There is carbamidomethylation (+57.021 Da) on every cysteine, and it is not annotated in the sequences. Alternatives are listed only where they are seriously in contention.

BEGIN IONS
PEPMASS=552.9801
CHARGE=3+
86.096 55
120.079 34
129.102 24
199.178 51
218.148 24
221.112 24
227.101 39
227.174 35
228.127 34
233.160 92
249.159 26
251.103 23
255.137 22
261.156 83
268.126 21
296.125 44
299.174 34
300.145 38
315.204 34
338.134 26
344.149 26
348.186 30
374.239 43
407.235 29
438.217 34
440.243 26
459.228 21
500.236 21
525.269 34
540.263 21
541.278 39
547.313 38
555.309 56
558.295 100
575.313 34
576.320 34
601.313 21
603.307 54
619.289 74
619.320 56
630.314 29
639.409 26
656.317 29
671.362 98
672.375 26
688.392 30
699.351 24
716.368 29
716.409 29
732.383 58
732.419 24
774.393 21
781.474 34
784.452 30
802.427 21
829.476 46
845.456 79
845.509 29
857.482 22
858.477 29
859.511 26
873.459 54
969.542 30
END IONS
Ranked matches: {"YAVQLINALIQDPAK": "high, 90%"}
Modified residues: none
Monoisotopic mass: 1655.9247 Da
Explained intensity: 22%
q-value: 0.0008
Protein: Ankyrin repeat and KH domain-containing protein 1 (ANKHD1, Q8IWZ3)
Neutral mass: 1655.918 Da
Order taken from the database: Y1-L5, Q11-D12, A14-K15
Annotation: 218.148: y2, 315.204: y3, 558.295: y5, 671.362: y6, 784.452: y7, 969.542: y9, 575.313: b5, 688.392: b6, 802.427: b7, 129.102: y1-H2O, 547.313: parent-NH3³⁺, 86.096: imm. L/I

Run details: Species of origin: Homo sapiens. The sample: strain: 201B7 induced pluripotent stem cell line (passage 32); material: cell lysate tryptic digest. Enzyme used for proteolysis: trypsin. For these measurements the instrument was TripleTOF 5600.